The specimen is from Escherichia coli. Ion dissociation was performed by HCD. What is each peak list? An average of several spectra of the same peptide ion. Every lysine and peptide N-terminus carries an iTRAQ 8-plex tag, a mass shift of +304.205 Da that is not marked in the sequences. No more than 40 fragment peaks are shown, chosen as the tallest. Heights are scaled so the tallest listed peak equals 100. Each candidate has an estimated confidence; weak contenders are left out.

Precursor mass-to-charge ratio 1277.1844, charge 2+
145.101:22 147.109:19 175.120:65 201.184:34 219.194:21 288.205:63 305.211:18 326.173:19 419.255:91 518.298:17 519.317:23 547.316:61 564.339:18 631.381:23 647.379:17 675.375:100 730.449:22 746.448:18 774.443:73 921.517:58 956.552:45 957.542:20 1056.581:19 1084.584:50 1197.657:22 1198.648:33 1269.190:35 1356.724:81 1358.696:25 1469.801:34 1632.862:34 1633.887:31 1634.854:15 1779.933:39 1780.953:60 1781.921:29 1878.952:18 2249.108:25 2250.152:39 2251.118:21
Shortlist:
1. NQQVFYIGTNQPEVLTEIR | 0.99
PTMs: only the fixed ones | Theoretical neutral mass: 2552.3542 Da | Protein's organism: Escherichia coli
Interpreted peaks: y1 (175.120), y2 (288.205), intact tag (305.211), internal-PEV (326.173), b1 (419.255), y4 (518.298), a2 (519.317), b2 (547.316), y5 (631.381), a3 (647.379), b3 (675.375), y6 (730.449), a4 (746.448), b4 (774.443), b5 (921.517), y8 (956.552), y8 M+1 (957.542), a6 (1056.581), b6 (1084.584), b7 (1197.657), y10 (1198.648), y12 (1356.724), b10 (1469.801), y14 (1632.862), y14 M+1 (1633.887), y15 (1779.933), y15 M+1 (1780.953), b17-NH3 (2249.108)